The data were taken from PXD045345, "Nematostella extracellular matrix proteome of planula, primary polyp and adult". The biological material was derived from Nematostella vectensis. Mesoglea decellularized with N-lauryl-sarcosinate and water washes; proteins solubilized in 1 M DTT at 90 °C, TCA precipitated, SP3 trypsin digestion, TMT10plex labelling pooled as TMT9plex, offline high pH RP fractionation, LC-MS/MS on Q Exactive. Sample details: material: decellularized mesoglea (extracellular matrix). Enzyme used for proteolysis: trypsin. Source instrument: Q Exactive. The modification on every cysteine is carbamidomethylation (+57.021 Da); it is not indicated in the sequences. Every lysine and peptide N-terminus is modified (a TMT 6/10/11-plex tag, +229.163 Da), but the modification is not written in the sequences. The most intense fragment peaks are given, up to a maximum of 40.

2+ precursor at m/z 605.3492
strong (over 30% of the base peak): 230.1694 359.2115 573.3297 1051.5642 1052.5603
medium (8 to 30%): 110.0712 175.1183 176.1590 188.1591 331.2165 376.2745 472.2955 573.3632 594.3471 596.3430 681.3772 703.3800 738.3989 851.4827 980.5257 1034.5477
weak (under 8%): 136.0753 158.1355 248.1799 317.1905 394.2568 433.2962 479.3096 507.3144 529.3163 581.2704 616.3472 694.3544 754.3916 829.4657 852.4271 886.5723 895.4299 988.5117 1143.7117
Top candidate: EIGSSMK
Assignment confidence: 99%
Also possible: nothing close
Modifications: only the fixed ones | Chemical formula: C46[13C]8H94N10[15N]2O16S | Intensity explained: 48% | Cleavages seen: 6 of 6 | Source protein: carbamoyl-phosphate synthase (ammonia) (NEMVEDRAFT_v1g10511, A7SSG4) | Location: 741-747 | Protein's organism: Nematostella vectensis | Observed mass: 1208.684 Da | Order not shown by the fragments: none
Peak identities: 230.1694 cleaved tag | 359.2115 b1 | 376.2745 y1 | 851.4827 y6 | 738.3989 y5 | 331.2165 a1 | 472.2955 b2 | 594.3471 y3 | 681.3772 y4 | 596.3430 parent-H2O^2 | 703.3800 b5 | 507.3144 y2 | 616.3472 b4 | 529.3163 b3